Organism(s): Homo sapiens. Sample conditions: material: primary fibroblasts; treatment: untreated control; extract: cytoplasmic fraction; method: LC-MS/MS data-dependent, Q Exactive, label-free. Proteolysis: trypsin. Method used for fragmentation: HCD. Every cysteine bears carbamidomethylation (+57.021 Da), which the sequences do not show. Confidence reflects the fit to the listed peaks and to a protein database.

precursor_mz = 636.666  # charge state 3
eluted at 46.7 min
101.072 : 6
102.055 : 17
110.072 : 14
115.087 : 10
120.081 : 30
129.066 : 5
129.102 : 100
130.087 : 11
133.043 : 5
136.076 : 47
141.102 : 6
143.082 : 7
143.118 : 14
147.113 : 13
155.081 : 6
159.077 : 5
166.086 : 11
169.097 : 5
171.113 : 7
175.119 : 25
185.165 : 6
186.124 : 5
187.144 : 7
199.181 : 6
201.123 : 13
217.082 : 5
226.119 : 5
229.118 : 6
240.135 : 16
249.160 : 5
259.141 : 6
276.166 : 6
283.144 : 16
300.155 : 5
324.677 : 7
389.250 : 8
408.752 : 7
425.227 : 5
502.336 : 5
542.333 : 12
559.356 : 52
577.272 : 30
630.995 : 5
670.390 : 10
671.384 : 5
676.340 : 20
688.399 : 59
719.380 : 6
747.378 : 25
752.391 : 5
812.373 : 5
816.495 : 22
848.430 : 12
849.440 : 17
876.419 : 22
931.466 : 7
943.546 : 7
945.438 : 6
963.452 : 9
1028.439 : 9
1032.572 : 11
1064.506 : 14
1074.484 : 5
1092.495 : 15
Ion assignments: y1 +R at 175.119 | y2 +T at 276.166 | y3 +L at 389.250 | y4 +L at 502.336 | y5 +G at 559.356 | y6 +E at 688.399 | y7 +K at 816.495 | y7^2 at 408.752 | y9 +SE at 1032.572 | b5 at 577.272 | b6 +V at 676.340 | b7 +A at 747.378 | b8 +E at 876.419 | b9 +S at 963.452 | b10 +E at 1092.495 | y2-NH3 at 259.141 | y3-H2O^2 at 186.124 | y5-NH3 at 542.333 | y6-H2O at 670.390 | b9-H2O at 945.438 | b10-H2O at 1074.484 | a7 at 719.380 | a8 at 848.430 | a10 at 1064.506 | precursor-NH3^3 at 630.995 | int. VA-CO at 143.118 | int. VA at 171.113 | int. TD at 217.082 | int. VAE at 300.155 | imm. E at 102.055 | imm. F at 120.081
Putative peptide: FGRTDVAESEKEGLLTR, 0.99
PTMs: none
Elemental formula: C81H134N24O29
Share of listed intensity explained: 54%
Bonds covered: 12 of 16